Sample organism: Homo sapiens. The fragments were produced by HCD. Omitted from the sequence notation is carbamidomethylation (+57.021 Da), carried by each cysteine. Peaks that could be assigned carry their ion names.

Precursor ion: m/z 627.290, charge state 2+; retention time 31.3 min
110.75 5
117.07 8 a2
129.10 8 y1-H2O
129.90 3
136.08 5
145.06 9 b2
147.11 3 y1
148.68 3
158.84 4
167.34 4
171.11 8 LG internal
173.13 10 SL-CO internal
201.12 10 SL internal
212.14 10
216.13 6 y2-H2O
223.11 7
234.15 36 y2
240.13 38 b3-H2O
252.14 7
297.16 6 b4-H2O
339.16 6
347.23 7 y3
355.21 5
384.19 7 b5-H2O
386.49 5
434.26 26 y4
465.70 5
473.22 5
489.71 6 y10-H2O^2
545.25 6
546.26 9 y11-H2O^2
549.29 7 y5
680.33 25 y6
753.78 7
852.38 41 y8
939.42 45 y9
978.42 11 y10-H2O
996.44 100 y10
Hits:
1. GSLGSGDMDSISK (99%)
Mods: none; Molecular formula: C49H84N14O22S; Monoisotopic mass: 1252.5605 Da; Source protein: Single-stranded DNA-binding protein 2 (SSBP2, P81877); Residues: 307-319; Order taken from the database: G1-S2, G6-D7